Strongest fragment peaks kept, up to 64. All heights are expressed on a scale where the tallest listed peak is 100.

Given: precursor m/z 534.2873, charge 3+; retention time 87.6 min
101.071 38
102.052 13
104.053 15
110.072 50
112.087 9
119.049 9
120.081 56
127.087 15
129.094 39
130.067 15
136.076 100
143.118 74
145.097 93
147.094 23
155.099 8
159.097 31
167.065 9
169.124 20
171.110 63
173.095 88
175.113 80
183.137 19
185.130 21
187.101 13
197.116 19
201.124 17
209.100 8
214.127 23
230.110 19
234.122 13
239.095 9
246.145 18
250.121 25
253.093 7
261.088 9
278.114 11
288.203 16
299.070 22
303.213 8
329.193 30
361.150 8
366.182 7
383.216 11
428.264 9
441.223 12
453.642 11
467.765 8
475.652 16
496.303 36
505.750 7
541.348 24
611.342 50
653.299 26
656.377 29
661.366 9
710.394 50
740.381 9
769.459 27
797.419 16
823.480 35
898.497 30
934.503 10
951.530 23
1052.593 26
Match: TAVNYTQLVDLHAR (prob. 0.99)
Molecular formula: C70H113N21O22
Theoretical neutral mass: 1599.8369 Da
Intensity explained: 35%
Backbone bonds with an ion: 7 of 13
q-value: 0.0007
Protein's organism: Gallus gallus
Measured neutral mass: 1599.840 Da
Order not shown by the fragments: T1-A2, V3-Y5, V9-D10, H12-R14
Fragment assignments:
m/z 136.076: Y immonium
m/z 145.097: a2
m/z 173.095: b2
m/z 110.072: H immonium
m/z 710.394: y6
m/z 101.071: Q immonium
m/z 496.303: y4
m/z 823.480: y7
m/z 1052.593: y9
m/z 951.530: y8
m/z 383.216: y3
m/z 934.503: y8-17
m/z 112.087: R-17 immonium
m/z 467.765: y8-17^2
m/z 366.182: y3-17

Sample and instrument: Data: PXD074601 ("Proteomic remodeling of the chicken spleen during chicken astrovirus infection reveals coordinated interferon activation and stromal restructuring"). The sample originates from Gallus gallus. The sample: strain: specific-pathogen-free White Leghorn; material: spleen; time: 4 days post-infection. Protein digestion was performed with trypsin. Recorded on Q Exactive.